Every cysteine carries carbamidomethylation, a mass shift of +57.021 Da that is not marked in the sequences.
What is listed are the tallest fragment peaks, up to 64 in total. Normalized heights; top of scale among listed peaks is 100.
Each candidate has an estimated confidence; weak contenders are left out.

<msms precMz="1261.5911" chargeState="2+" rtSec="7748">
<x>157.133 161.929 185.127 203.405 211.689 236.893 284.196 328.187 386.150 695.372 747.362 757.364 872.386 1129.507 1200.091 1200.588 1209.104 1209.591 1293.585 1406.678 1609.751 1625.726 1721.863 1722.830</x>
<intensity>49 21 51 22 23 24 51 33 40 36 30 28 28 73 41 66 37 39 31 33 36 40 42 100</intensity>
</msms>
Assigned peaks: y6 = 757.36, y7 = 872.39, y9 = 1129.51, y13 = 1625.73, b2 = 185.13, b3 = 284.20, a2 = 157.13, internal VLD = 328.19, internal PCQ = 386.15
Rank 1: AIVLDPCQGYLYWADWDTHAK
ID confidence: fairly high, 90%
Elemental formula: C117H164N28O33S | Calculated mass: 2521.1736 Da | Error: -2.4 ppm | Backbone bonds with an ion: 6 of 20 | Source protein: Low-density lipoprotein receptor-related protein 2 (LRP2, P98164) | Location: 2511-2531 | Organism: Homo sapiens | Observed mass: 2521.168 Da

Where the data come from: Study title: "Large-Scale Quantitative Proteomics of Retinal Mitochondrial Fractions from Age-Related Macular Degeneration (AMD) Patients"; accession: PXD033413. Material from Homo sapiens was analysed. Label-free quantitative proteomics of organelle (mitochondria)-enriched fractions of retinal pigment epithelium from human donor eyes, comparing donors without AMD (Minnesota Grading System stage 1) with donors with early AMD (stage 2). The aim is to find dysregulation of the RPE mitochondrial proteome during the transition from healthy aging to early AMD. Sample conditions: material: retinal pigment epithelium, organelle-enriched fraction; clinical group: no AMD (Minnesota Grading System stage 1). For digestion, trypsin was used. Spectra from Orbitrap Fusion Lumos.